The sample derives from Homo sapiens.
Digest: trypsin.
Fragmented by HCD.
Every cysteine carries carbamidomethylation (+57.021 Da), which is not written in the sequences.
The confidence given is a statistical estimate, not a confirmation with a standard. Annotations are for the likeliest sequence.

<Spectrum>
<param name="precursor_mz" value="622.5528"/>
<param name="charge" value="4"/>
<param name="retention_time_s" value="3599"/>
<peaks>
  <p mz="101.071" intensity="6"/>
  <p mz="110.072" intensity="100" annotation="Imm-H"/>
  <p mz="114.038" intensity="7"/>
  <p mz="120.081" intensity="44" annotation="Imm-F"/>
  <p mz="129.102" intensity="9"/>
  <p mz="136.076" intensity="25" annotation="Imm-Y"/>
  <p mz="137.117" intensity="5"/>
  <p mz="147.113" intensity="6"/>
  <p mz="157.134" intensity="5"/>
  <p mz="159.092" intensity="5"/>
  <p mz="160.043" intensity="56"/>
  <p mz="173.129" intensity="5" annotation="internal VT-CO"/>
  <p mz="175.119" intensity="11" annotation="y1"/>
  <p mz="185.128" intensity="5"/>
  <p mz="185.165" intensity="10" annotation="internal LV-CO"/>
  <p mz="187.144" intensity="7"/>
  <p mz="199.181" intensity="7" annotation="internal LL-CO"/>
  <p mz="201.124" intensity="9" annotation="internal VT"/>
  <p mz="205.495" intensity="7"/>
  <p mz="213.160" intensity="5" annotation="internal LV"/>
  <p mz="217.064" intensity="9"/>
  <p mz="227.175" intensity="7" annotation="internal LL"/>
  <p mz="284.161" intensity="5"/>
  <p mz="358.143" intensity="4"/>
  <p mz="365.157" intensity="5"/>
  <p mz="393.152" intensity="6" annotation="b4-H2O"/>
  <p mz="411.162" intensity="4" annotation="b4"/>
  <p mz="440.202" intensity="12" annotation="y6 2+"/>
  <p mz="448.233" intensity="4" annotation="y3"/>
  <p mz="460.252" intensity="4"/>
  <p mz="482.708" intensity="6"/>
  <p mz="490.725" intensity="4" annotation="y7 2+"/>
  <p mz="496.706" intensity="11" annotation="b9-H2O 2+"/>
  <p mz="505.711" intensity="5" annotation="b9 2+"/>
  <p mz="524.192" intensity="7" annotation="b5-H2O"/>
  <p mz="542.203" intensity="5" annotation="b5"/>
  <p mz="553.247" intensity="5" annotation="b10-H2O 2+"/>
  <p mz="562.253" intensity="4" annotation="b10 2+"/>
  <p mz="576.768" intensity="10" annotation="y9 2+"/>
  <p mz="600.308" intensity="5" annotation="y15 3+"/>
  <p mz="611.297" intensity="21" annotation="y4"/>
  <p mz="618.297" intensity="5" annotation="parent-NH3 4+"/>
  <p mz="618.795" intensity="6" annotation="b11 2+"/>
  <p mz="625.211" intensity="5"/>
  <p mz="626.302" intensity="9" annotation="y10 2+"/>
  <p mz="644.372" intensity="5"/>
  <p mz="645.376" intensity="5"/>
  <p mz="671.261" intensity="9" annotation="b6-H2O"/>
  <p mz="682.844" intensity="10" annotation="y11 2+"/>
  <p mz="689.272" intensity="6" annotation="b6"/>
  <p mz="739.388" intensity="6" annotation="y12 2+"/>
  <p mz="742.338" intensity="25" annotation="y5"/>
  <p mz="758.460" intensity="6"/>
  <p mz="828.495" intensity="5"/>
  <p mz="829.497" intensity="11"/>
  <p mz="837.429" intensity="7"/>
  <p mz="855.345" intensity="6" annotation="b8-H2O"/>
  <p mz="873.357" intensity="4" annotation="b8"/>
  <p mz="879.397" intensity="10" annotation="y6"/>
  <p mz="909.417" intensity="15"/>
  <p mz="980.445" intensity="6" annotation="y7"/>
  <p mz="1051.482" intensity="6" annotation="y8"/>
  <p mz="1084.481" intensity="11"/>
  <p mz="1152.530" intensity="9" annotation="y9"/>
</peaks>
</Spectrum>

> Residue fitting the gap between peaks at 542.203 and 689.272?
The spacing of 147.069 matches phenylalanine (F), whose residue mass is 147.068.

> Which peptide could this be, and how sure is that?
1. ESGHMFPSHLLVTATHMYCLR (99%)

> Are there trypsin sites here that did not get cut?
No missed sites.

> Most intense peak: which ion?
The ion Imm-H gives the peak at m/z 110.072; it corresponds to the immonium ion of histidine.